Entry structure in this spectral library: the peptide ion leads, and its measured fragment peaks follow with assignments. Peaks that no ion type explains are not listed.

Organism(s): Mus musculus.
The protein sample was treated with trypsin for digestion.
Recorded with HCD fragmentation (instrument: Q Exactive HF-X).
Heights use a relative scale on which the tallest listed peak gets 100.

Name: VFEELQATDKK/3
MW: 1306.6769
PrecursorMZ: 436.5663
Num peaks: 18
120.081 100 imm(F)
129.102 53 y1-H2O
147.113 28 y1
219.149 33 a2
247.144 11 b2
249.123 22 int FE-CO
259.092 11 int EE
275.208 23 y2
277.118 20 int FE
390.237 5 y3
406.160 11 int FEE
491.284 10 y4
522.271 6 y9-H2O^2
562.320 22 y5
673.348 10 y6-NH3
690.377 9 y6
803.461 10 y7
932.505 9 y8
Estimated confidence: 0.99

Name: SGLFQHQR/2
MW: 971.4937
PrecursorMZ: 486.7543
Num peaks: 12
84.045 10 imm(Q-NH3)
86.097 100 imm(L/I)
110.072 23 imm(H)
112.087 18 imm(R-NH3)
120.081 35 imm(F)
175.119 45 y1
258.144 22 b3
276.135 8 y4-NH3^2
303.178 17 y2
358.184 14 y5^2
568.297 34 y4
715.363 30 y5
Estimated confidence: 0.95

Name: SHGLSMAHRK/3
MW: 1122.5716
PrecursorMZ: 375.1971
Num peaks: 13
84.082 58 imm(K-NH3)
86.097 25 imm(L/I)
110.072 81 imm(H)
129.103 94 y1-H2O
130.087 35 y1-NH3
147.113 100 y1
225.099 19 b2
346.187 15 y9^3
440.273 14 y3
450.249 7 y8^2
511.313 14 y4
642.355 2 y5
729.376 6 y6
Estimated confidence: 0.99

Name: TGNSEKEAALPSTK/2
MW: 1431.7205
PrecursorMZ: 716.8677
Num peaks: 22
129.102 26 y1-H2O
130.086 9 y1-NH3
147.113 20 y1
159.077 12 b2
230.149 8 y2-H2O
248.161 25 y2
273.118 10 b3
335.192 10 y3
342.141 5 b4-H2O
360.152 6 b4
414.238 12 y4-H2O
432.245 100 y4
471.182 7 b5-H2O
489.193 7 b5
545.329 11 y5
637.832 11 y12^2
687.404 16 y7
816.448 21 y8
888.405 15 b9
983.474 7 b10-H2O
1001.489 35 b10
1073.583 7 y10
Estimated confidence: 0.99

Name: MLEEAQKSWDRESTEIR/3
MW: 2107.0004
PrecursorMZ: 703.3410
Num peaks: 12
175.119 35 y1
217.137 88 a2
245.132 26 b2
288.203 39 y2
374.174 7 b3
445.741 8 y7^2
767.883 20 y12^2
803.401 40 y13^2
867.924 41 y14^2
923.939 19 y15-NH3^2
932.445 100 y15^2
988.987 30 y16^2
Estimated confidence: 0.99